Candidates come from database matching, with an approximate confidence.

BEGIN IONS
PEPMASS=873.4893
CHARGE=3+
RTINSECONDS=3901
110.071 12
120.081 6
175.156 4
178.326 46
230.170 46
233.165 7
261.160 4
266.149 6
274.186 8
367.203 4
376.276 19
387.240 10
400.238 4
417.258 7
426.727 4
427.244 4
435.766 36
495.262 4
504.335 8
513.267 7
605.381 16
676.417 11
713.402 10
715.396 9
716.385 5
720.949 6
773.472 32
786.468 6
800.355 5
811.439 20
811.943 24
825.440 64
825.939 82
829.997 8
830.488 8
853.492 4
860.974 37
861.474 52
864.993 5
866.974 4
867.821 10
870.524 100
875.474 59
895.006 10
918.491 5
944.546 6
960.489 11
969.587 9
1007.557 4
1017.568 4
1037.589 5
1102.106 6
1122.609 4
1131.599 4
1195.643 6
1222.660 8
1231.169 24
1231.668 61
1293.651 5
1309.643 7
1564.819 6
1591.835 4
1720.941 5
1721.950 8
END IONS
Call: FLREWVESMGGK[TMT6plex]VPPATQK[TMT6plex], probability 99%
Modifications: a TMT 6/10/11-plex tag on K12 and a TMT 6/10/11-plex tag on K19
Monoisotopic mass: 2617.4456 Da
Mass error: +0.2 ppm
Matched intensity: 50%
Residues whose order the peaks leave open: F1-L2, E4-E7, G10-K12
Labelled peaks:
| m/z | ion |
|---|---|
| 376.276 | y1 |
| 504.335 | y2 |
| 605.381 | y3 |
| 676.417 | y4 |
| 773.472 | y5 |
| 387.240 | y5(2+) |
| 870.524 | y6 |
| 435.766 | y6(2+) |
| 969.587 | y7 |
| 720.949 | y10(2+) |
| 786.468 | y11(2+) |
| 829.997 | y12(2+) |
| 261.160 | b2 |
| 417.258 | b3 |
| 960.489 | b7 |
| 825.440 | b12(2+) |
| 1007.557 | b16(2+) |
| 853.492 | y6-NH3 |
| 400.238 | b3-NH3 |
| 233.165 | a2 |
| 867.821 | parent-NH3(3+) |
| 266.149 | PPA internal |
| 120.081 | Imm-F |
| 230.170 | cleaved tag |
| 825.939 | b12(2+) 13C |

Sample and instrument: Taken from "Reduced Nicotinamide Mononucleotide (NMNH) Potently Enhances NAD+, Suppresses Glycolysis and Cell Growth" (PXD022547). Species of origin: Homo sapiens. Conditions of this sample: material: cultured cells. enzyme=trypsin. Tandem mass spectra were obtained on Orbitrap Fusion Lumos by means of HCD fragmentation.